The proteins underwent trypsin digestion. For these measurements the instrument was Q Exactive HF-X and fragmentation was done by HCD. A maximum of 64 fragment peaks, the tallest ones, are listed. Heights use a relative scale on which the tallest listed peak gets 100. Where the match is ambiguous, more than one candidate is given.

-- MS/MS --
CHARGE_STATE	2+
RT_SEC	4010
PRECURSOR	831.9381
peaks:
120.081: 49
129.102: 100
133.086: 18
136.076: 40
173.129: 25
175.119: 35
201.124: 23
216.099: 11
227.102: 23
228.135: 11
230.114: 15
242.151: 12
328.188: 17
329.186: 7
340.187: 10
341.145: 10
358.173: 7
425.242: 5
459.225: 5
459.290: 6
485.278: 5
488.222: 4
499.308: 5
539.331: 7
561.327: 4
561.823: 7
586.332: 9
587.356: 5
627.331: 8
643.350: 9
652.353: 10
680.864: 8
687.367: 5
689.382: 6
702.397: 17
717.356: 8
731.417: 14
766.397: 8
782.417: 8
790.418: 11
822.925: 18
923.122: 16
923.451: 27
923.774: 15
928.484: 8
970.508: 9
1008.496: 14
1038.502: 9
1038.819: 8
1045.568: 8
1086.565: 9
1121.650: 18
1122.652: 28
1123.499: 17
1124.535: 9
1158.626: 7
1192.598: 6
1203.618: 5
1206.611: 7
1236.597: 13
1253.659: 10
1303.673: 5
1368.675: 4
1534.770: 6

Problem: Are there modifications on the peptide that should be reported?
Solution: No, none.

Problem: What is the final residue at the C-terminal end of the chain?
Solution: R, that is, arginine.

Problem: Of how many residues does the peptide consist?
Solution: Peptide length = 16 residues.

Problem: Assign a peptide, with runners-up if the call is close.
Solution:
* KANLLDSMFGSPGGLR: 99%

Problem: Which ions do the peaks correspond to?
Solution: 120.08 -> imm(F), 175.12 -> y1, 228.14 -> internal GGL, 499.31 -> y5, 586.33 -> y6, 643.35 -> y7, 790.42 -> y8, 822.93 -> precursor-H2O++, 1008.50 -> y10, 1123.50 -> y11, 1236.60 -> y12, 1534.77 -> y15